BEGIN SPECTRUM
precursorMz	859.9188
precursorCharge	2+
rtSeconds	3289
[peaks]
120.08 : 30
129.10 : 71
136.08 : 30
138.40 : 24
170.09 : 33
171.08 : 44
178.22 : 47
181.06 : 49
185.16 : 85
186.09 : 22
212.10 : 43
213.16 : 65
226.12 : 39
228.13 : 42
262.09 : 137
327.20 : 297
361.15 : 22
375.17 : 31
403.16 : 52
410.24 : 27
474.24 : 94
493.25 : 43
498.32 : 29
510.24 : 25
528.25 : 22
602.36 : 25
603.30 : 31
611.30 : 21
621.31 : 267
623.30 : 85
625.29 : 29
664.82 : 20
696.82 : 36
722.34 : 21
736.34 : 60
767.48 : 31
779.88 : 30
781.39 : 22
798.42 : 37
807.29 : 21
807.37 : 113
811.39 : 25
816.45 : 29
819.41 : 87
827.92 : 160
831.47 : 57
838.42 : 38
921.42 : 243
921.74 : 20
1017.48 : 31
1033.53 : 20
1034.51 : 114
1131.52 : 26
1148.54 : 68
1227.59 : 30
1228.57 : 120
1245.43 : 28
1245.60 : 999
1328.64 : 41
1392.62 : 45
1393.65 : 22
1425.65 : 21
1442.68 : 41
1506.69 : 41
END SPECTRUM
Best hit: VLNM[Oxidation]PNLNADQRNGF, probability 99%
Modified residues: oxidation on M4; Calculated monoisotopic mass: 1717.8206 Da; Bonds covered: 10 of 14; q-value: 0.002; Neutral mass: 1717.823 Da
Ion assignments: {"y4": 493.25, "y5 +Q": 621.31, "y6 +D": 736.34, "y7 +A": 807.37, "y8 +N": 921.42, "y9 +L": 1034.51, "y10 +N": 1148.54, "y11 +P": 1245.60, "y11(2+)": 623.30, "y12 +M[Oxidation]": 1392.62, "y12(2+)": 696.82, "b2 +VL": 213.16, "b3 +N": 327.20, "b4 +M[Oxidation]": 474.24, "b7 +PNL": 798.42, "y9-17": 1017.48, "y10-17": 1131.52, "y11-18": 1227.59, "y11-17": 1228.57, "y12-64": 1328.64, "y12-64(2+)": 664.82, "y13-64": 1442.68, "b4-64": 410.24, "b7-17": 781.39, "a2": 185.16, "p-64(2+)": 827.92, "internal NA": 186.09, "internal PN": 212.10, "internal LN": 228.13, "internal NM[Oxidation]": 262.09, "internal LNM[Oxidation]": 375.17, "internal PNLNAD": 625.29, "immonium F": 120.08}

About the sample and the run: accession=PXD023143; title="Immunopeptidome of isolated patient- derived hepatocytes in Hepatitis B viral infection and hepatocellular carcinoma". Organism of origin: Homo sapiens. No protease digestion was performed before the peptides were measured. How were the spectra acquired? On Orbitrap Fusion Lumos, using HCD.